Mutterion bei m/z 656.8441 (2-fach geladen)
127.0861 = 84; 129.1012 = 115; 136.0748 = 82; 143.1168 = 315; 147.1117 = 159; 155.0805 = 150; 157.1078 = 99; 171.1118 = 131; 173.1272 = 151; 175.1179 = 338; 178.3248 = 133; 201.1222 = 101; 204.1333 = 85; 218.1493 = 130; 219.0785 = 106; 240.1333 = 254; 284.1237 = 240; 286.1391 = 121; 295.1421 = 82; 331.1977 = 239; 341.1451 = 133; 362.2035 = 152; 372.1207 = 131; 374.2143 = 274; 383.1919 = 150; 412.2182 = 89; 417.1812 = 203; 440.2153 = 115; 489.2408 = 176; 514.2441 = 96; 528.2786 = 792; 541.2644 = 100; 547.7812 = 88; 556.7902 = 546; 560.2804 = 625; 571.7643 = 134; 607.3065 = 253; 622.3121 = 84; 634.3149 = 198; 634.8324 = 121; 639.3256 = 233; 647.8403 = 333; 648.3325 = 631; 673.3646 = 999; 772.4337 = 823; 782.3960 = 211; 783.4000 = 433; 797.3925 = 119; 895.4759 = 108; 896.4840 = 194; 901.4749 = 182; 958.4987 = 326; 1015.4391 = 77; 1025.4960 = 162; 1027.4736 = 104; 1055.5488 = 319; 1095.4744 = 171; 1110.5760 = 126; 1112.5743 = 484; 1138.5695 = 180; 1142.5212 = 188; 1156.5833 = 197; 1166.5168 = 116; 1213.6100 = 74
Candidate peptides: {"VTGPGEVIADAQR": 0.99}
Molecular formula: C55H93N17O20
Matched intensity: 65%
Bond coverage: 11 of 12
Observed mass: 1311.674 Da
Residues whose order the peaks leave open: A11-Q12
Explained peaks:
127.0861 = 84 [int GP-CO]; 129.1012 = 115 [unknown]; 136.0748 = 82 [unknown]; 143.1168 = 315 [unknown]; 147.1117 = 159 [unknown]; 155.0805 = 150 [int GP]; 157.1078 = 99 [y1-H2O]; 171.1118 = 131 [unknown]; 173.1272 = 151 [a2]; 175.1179 = 338 [y1]; 178.3248 = 133 [unknown]; 201.1222 = 101 [b2]; 204.1333 = 85 [unknown]; 218.1493 = 130 [unknown]; 219.0785 = 106 [unknown]; 240.1333 = 254 [b3-H2O]; 284.1237 = 240 [int PGE]; 286.1391 = 121 [int GEV]; 295.1421 = 82 [unknown]; 331.1977 = 239 [unknown]; 341.1451 = 133 [int GPGE]; 362.2035 = 152 [unknown]; 372.1207 = 131 [unknown]; 374.2143 = 274 [y3]; 383.1919 = 150 [int PGEV]; 412.2182 = 89 [b5]; 417.1812 = 203 [unknown]; 440.2153 = 115 [unknown]; 489.2408 = 176 [y4]; 514.2441 = 96 [unknown]; 528.2786 = 792 [y10++]; 541.2644 = 100 [b6]; 547.7812 = 88 [y11-H2O++]; 556.7902 = 546 [y11++]; 560.2804 = 625 [y5]; 571.7643 = 134 [unknown]; 607.3065 = 253 [y12++]; 622.3121 = 84 [b7-H2O]; 634.3149 = 198 [unknown]; 634.8324 = 121 [unknown]; 639.3256 = 233 [unknown]; 647.8403 = 333 [precursor-H2O++]; 648.3325 = 631 [precursor-NH3++]; 673.3646 = 999 [y6]; 772.4337 = 823 [y7]; 782.3960 = 211 [unknown]; 783.4000 = 433 [unknown]; 797.3925 = 119 [unknown]; 895.4759 = 108 [unknown]; 896.4840 = 194 [unknown]; 901.4749 = 182 [y8]; 958.4987 = 326 [y9]; 1015.4391 = 77 [unknown]; 1025.4960 = 162 [unknown]; 1027.4736 = 104 [unknown]; 1055.5488 = 319 [y10]; 1095.4744 = 171 [unknown]; 1110.5760 = 126 [a12]; 1112.5743 = 484 [y11]; 1138.5695 = 180 [b12]; 1142.5212 = 188 [unknown]; 1156.5833 = 197 [unknown]; 1166.5168 = 116 [unknown]; 1213.6100 = 74 [y12]

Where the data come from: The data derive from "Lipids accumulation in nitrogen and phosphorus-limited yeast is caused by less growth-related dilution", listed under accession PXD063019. Species listed for the study: Yarrowia lipolytica and Rhodotorula toruloides. Recorded for this sample: strain: IFO0880; material: cells; method: label-free data-dependent acquisition, Orbitrap Fusion Lumos. Digestion enzyme: trypsin. Acquired with HCD fragmentation.